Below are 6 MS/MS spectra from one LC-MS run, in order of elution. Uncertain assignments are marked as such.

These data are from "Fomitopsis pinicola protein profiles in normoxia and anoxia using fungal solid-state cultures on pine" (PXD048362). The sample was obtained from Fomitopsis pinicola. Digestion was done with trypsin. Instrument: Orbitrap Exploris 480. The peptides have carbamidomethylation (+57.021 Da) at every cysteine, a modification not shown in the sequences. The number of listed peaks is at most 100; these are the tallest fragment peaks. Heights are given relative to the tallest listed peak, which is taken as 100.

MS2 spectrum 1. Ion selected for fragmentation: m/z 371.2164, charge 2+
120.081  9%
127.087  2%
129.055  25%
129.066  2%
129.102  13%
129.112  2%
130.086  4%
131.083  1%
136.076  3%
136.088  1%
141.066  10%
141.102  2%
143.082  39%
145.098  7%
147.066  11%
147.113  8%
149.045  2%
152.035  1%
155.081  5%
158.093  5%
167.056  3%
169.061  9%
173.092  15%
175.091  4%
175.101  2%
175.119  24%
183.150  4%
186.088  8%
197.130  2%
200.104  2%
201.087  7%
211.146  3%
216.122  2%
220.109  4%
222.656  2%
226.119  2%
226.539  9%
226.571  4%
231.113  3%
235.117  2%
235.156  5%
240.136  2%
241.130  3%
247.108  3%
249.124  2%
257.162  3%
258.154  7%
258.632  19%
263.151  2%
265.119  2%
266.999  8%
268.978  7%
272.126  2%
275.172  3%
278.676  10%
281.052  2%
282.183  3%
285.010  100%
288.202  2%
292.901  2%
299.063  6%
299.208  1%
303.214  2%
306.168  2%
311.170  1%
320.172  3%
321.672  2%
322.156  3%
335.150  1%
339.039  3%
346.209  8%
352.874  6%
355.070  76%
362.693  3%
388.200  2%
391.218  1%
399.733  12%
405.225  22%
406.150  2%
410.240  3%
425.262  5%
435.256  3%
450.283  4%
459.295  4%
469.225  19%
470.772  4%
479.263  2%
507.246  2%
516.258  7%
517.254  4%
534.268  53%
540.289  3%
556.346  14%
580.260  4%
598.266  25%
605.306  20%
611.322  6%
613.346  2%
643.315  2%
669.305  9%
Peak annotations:
* 147.113 = y1 +K
* 275.172 = y2 +Q
* 346.209 = y3 +A
* 459.295 = y4 +L
* 556.346 = y5 +P
* 278.676 = y5^2+
* 186.088 = b2 +AN
* 129.102 = y1-H2O
* 130.086 = y1-NH3
* 257.162 = y2-H2O
* 169.061 = b2-NH3
* 158.093 = a2
Possible sequences:
1. ANPLAQK (0.90)
Theoretical neutral mass: 740.4181 Da | Observed mass: 740.418 Da | Stretches of unproven order: A1-N2

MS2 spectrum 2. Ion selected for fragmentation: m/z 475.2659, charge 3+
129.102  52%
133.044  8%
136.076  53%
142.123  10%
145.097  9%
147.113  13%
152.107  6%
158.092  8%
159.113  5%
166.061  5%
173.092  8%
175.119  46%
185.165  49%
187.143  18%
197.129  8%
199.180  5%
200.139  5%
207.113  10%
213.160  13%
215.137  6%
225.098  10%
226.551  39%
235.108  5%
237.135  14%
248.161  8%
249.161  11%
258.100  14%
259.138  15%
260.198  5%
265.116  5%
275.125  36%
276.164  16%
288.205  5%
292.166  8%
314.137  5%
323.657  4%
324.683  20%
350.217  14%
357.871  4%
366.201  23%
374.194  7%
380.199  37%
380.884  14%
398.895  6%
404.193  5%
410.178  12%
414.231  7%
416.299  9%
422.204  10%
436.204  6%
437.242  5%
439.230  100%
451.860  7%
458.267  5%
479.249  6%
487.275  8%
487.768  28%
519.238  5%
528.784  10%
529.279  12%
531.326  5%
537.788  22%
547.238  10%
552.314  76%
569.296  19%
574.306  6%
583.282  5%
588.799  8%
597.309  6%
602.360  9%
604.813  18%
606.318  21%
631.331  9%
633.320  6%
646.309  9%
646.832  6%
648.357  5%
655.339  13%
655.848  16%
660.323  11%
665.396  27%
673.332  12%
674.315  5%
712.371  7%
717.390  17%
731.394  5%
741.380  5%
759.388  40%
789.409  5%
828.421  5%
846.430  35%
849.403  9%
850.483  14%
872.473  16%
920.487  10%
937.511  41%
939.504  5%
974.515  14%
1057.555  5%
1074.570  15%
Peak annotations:
* 175.119 = y1 +R
* 276.164 = y2 +T
* 439.230 = y3 +Y
* 552.314 = y4 +I
* 665.396 = y5 +L
* 850.483 = y7 +GQ
* 937.511 = y8 +S
* 1074.570 = y9 +H
* 537.788 = y9^2+
* 606.318 = y10^2+ +H
* 655.848 = y11^2+ +V
* 213.160 = b2 +IV
* 350.217 = b3 +H
* 487.275 = b4 +H
* 574.306 = b5 +S
* 631.331 = b6 +G
* 759.388 = b7 +Q
* 380.199 = b7^2+
* 872.473 = b8 +L
* 158.092 = y1-NH3
* 259.138 = y2-NH3
* 422.204 = y3-NH3
* 920.487 = y8-NH3
* 528.784 = y9-H2O^2+
* 529.279 = y9-NH3^2+
* 597.309 = y10-H2O^2+
* 741.380 = b7-H2O
* 185.165 = a2
* 731.394 = a7
* 225.098 = internal HS
* 237.135 = internal VH
* 265.116 = internal YT
* 275.125 = internal HH
* 374.194 = internal VHH
* 410.178 = internal HSGQ
* 136.076 = immonium Y
Possible sequences:
1. IVHHSGQLIYTR (0.99)
Theoretical neutral mass: 1422.7732 Da | Observed mass: 1422.776 Da | Stretches of unproven order: none
Likely also present: LTAYKEDADKIR/3 at m/z 474.92, with b2 215.137, y2 288.205, y3 416.299, y4 531.326, y5 602.360, y6 717.390, y7 846.430

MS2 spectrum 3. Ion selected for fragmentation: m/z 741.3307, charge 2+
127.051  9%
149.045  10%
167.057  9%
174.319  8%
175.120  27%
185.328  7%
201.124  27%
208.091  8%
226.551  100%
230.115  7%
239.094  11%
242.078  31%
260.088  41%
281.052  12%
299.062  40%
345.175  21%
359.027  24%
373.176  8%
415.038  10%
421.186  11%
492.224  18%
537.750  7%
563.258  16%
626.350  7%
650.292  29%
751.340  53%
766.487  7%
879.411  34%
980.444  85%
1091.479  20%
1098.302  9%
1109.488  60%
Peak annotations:
* 175.120 = y1 +R
* 421.186 = y3 +MD
* 492.224 = y4 +A
* 563.258 = y5 +A
* 650.292 = y6 +S
* 751.340 = y7 +T
* 980.444 = y9 +TQ
* 1109.488 = y10 +E
* 260.088 = b3 +GSD
* 373.176 = b4 +I
* 1091.479 = y10-H2O
* 127.051 = b2-H2O
* 242.078 = b3-H2O
* 345.175 = a4
* 230.115 = internal TQ
Possible sequences:
1. GSDIETQTSAAMDR (0.99)
Theoretical neutral mass: 1480.6464 Da | Observed mass: 1480.647 Da | Stretches of unproven order: G1-D3, T6-Q7, M12-D13

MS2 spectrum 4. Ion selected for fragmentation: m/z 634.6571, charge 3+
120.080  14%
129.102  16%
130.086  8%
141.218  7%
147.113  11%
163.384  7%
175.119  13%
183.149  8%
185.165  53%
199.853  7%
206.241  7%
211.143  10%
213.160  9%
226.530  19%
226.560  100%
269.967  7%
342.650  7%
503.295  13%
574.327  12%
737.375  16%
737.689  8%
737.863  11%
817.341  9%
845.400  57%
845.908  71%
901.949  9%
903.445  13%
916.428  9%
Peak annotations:
* 175.119 = y1 +R
* 503.295 = y4 +TLN
* 574.327 = y5 +A
* 903.445 = y8 +EEA
* 737.375 = y13^2+
* 845.400 = y15^2+ +SE
* 901.949 = y16^2+ +I
* 213.160 = b2 +VI
* 185.165 = a2
* 845.908 = y15^2+ isotope
Possible sequences:
1. VISELRDADEEAATLNR (0.90)
Theoretical neutral mass: 1900.9490 Da | Observed mass: 1900.949 Da | Stretches of unproven order: S3-E4, L5-D9, E10-A12, T14-N16

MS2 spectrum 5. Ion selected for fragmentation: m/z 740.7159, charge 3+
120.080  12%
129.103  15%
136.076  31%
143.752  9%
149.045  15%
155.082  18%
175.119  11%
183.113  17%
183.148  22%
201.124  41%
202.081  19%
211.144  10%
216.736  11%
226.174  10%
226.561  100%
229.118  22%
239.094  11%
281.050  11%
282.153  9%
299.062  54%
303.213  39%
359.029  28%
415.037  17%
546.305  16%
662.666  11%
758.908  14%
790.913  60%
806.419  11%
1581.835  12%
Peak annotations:
* 175.119 = y1 +R
* 303.213 = y2 +K
* 546.305 = y5 +GAD
* 806.419 = y7 +M[+15.9949]I
* 790.913 = y15^2+
* 229.118 = b2 +EV
* 758.908 = y15-CH4SO^2+
* 201.124 = a2
* 136.076 = immonium Y
Possible sequences:
1. EVSNPLPGISSAYVM[+15.9949]IGADKR (0.90)
Theoretical neutral mass: 2219.1256 Da | Observed mass: 2219.126 Da | Stretches of unproven order: E1-V2, S3-L6, P7-V14, M15-I16, G17-D19

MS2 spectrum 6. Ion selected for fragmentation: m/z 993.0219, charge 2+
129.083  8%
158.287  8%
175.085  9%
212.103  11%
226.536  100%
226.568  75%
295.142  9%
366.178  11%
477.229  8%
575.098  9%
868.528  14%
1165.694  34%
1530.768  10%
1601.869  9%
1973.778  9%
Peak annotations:
* 868.528 = y8
* 1165.694 = y11 +PSL
* 1601.869 = y15
* 212.103 = b2 +NP
* 295.142 = b3-H2O
* 366.178 = b4-H2O
Possible sequences:
1. NPTAASYDPSLPAEVLIAR (0.60)
2. other (0.40)
Observed mass: 1984.029 Da